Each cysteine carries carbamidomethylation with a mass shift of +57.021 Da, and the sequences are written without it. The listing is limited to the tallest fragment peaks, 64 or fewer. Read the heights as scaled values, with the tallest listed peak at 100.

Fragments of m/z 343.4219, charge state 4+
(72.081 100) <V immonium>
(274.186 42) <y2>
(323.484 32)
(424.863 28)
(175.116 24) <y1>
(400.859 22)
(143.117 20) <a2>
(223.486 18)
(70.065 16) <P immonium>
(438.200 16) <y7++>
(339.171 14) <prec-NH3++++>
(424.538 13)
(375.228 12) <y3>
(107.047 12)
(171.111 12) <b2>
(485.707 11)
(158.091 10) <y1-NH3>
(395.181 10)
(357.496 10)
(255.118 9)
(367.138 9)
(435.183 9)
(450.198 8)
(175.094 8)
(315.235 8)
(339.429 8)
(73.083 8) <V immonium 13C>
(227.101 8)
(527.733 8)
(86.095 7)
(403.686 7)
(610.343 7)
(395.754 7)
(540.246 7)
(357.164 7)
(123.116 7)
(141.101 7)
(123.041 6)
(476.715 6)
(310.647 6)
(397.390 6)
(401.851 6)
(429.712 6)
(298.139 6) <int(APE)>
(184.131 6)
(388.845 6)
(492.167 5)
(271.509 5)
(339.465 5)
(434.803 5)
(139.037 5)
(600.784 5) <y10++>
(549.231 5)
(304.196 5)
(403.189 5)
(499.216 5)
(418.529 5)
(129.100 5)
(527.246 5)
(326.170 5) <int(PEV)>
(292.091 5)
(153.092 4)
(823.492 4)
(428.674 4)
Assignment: VAPEVVAEYTVR, carrying a calcium ion in place of two protons (+37.947 Da) at an undetermined site (prob. 40%)

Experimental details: Organism: Morus alba. Recorded for this sample: material: suspension culture cells; extract: total protein, phenol extraction, tryptic digest. The proteins were cleaved with trypsin. These are CID spectra acquired on 6550 iFunnel Q-TOF LC/MS.